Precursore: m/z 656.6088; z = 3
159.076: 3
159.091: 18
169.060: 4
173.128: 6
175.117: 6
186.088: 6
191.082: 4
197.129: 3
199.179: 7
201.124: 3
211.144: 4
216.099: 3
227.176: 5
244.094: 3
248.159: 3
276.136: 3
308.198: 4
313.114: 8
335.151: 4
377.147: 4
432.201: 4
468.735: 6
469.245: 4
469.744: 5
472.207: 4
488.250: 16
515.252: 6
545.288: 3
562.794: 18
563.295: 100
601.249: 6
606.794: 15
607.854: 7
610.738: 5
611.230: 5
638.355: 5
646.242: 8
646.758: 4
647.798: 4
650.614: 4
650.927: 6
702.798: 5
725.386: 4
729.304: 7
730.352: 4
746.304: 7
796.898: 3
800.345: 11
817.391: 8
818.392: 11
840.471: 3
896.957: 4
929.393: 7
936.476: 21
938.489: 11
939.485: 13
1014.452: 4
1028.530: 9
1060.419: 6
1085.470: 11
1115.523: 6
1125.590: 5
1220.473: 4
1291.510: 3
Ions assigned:
  175.117 y1
  216.099 b2
  313.114 b3-NH3
  335.151 y2
  472.207 y3
  601.249 y4
  610.738 y9²⁺
  646.242 y10²⁺
  650.614 prec-H2O³⁺
  650.927 prec-NH3³⁺
  702.798 y11²⁺
  729.304 y5
  730.352 b7-H2O
  746.304 y12²⁺
  800.345 y6
  929.393 y7
  1060.419 y8
  1220.473 y9
  1291.510 y10
Candidate: QSNFSLAC[+57.0215]MEAQEHC[+57.0215]R
Confidence in the match: 0.99
Calculated mass: 1966.8084 Da
Error: -1.9 ppm
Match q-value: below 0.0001
Order taken from the database: Q1-S2, N3-F4

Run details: organism=Cricetulus griseus. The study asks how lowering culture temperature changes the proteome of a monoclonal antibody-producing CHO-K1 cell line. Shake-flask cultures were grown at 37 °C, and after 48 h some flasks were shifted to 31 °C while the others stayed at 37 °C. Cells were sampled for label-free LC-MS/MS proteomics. Recorded for this sample: strain: CHO-K1 (monoclonal antibody producing); material: cells; medium: SFM-II; treatment: 37 °C (no shift). Proteins were digested with trypsin. How were the spectra acquired? On Orbitrap Eclipse, using HCD.